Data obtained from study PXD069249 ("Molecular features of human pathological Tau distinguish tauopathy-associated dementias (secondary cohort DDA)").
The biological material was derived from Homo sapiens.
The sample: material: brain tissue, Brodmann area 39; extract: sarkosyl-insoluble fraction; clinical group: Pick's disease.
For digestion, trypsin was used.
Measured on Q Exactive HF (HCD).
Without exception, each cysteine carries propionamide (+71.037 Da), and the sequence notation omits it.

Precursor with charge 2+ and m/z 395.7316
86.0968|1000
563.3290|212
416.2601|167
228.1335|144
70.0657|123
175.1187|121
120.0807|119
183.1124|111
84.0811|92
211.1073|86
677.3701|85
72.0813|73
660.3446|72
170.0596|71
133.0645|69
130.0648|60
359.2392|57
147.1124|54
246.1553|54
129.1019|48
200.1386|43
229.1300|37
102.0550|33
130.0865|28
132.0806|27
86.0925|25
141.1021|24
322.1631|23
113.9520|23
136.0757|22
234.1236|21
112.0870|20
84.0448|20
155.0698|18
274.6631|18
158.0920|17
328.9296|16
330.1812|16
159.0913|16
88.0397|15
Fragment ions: 175.1187 -> y(1) +R, 246.1553 -> y(2) +A, 359.2392 -> y(3) +L, 416.2601 -> y(4) +G, 563.3290 -> y(5) +F, 677.3701 -> y(6) +N, 228.1335 -> b(2) +LN, 158.0920 -> y(1)-NH3, 229.1300 -> y(2)-NH3, 660.3446 -> y(6)-NH3, 211.1073 -> b(2)-NH3, 200.1386 -> a(2), 86.0968 -> Imm-L/I, 112.0870 -> Imm-R-NH3, 120.0807 -> Imm-F
Suggested sequence: LNFGLAR (99%)
Modified residues: none
Molecular formula: C36H59N11O9
Theoretical neutral mass: 789.4497 Da
Precursor error: -1.4 ppm
Explained intensity: 68%
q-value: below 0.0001
From protein: Triokinase/FMN cyclase (TKFC, Q3LXA3)
Observed mass: 789.449 Da
Order taken from the database: none